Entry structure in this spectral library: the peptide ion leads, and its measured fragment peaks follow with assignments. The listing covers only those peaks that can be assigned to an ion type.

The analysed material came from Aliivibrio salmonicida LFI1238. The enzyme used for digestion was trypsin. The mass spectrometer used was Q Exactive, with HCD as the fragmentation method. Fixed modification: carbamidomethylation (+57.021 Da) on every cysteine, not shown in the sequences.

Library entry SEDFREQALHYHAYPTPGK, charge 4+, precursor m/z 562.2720
189.087[630] a2
204.134[225] y2
209.103[79] internal-HA
217.082[295] b2
283.176[99] y3-H2O
301.130[114] internal-HY
301.187[999] y3
372.167[99] internal-YHA
481.276[129] y5-H2O
499.287[195] y5
638.991[126] y16³⁺
677.334[233] y17³⁺
733.388[102] y7
757.346[121] b12²⁺
792.861[89] b13²⁺
870.448[102] y8
Chance of being right: 0.99

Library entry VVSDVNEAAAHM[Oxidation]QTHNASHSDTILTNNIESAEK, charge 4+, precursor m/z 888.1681
244.093[176] internal-NE
258.145[207] y2-H2O
276.155[179] y2
286.176[138] b3
302.134[324] internal-VSD
315.130[168] internal-NEA
347.192[192] y3
401.203[453] b4
434.224[655] y4
545.257[126] y5-H2O
563.267[506] y5
676.350[199] y6
790.395[254] y7
904.437[426] y8
996.469[150] b28³⁺
1005.484[999] y9
1017.467[183] y28³⁺
1117.842[581] y31³⁺
1231.658[211] y11
1297.592[135] y23²⁺
1332.702[229] y12
1447.729[163] y13
1534.760[277] y14
Chance of being right: 0.99

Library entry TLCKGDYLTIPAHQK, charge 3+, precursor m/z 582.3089
129.102[381] y1-H2O
133.043[180] C(cam) immonium
136.076[328] Y immonium
147.113[121] y1
187.144[591] a2
197.129[95] b2-H2O
215.139[287] b2
258.145[122] y2-NH3
266.125[132] internal-HQ
290.664[281] y5²⁺
306.156[148] internal-PAH
412.230[268] y3
434.214[169] internal-PAHQ
483.266[104] y4
580.320[999] y5
794.449[131] y7
838.376[217] b7
1034.499[136] b9-H2O
Chance of being right: 0.99

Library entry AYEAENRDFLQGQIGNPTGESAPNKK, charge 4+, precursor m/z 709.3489
207.113[999] a2
212.103[86] internal-NP
235.107[388] b2
242.150[78] internal-LQ
285.156[70] internal-IGN
314.145[69] internal-QGQ
340.198[173] internal-PNK
364.150[120] b3
486.303[358] y4
514.772[363] y10²⁺
557.340[80] y5
600.307[110] y12²⁺
644.372[147] y6
656.845[101] y13²⁺
749.385[129] y15²⁺
749.887[131] y15²⁺ 13C
830.436[275] y8
931.485[111] y9
949.397[110] b8
1010.525[64] y10-H2O
1028.536[474] y10
1096.468[159] b9
1182.571[119] y12-NH3
1199.601[244] y12
1209.554[138] b10
Chance of being right: 0.99

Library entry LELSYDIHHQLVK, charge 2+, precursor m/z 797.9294
110.072[381] H immonium
129.102[243] y1-H2O
130.086[116] y1-NH3
136.076[114] Y immonium
147.113[218] y1
173.128[113] internal-LS-CO
201.123[162] internal-LS
215.139[651] a2
243.134[999] b2
246.181[135] y2
266.124[72] internal-HQ
275.125[76] internal-HH
356.218[78] b3
359.265[74] y3
366.129[67] internal-SYD
479.213[65] internal-LSYD
487.324[70] y4
624.382[168] y5
676.869[98] y11²⁺
761.441[147] y6
874.524[87] y7
989.553[97] y8
1152.617[75] y9
1239.651[107] y10
Chance of being right: 0.90